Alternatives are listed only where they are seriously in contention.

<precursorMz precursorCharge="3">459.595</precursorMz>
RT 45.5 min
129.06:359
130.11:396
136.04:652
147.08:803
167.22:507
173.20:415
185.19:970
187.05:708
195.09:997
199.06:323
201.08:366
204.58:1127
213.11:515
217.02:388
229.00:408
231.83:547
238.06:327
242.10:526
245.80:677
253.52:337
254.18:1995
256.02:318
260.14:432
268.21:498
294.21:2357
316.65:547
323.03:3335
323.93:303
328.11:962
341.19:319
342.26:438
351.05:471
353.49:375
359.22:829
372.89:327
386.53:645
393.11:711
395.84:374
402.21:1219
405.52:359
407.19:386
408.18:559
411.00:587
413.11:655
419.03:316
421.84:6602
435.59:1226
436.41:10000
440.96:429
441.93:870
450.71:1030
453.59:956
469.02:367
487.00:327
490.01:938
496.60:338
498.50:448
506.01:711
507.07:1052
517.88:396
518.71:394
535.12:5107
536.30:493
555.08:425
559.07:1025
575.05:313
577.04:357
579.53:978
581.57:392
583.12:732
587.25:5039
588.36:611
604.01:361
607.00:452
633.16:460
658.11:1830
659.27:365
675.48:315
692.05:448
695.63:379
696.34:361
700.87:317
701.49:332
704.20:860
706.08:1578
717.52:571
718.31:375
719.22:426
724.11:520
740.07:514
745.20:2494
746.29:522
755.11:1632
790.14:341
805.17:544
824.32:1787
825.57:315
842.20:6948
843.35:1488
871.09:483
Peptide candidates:
#1 GHQIVPSAPMVIK (prob. 99%)
Modifications: none; Elemental formula: C62H105N17O16S; Matched intensity: 44%; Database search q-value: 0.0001; Neutral mass: 1375.763 Da; Order not shown by the fragments: G1-H2, I4-V5
Ion assignments: 147.08 -> y1, 195.09 -> b2, 260.14 -> y2, 294.21 -> y5^2, 323.03 -> b3, 359.22 -> y3, 421.84 -> y8^2, 453.59 -> p-18^3, 490.01 -> y4, 535.12 -> b5, 536.30 -> b5 13C, 559.07 -> b11^2, 587.25 -> y5, 588.36 -> y5 13C, 658.11 -> y6, 659.27 -> y6 13C, 719.22 -> b7, 745.20 -> y7, 746.29 -> y7 13C, 842.20 -> y8, 843.35 -> y8 13C

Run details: Digestion was done with trypsin. Note that the data were acquired on Orbitrap Fusion Lumos with HCD fragmentation. MS2 resolution: low (0.5 m/z tolerance).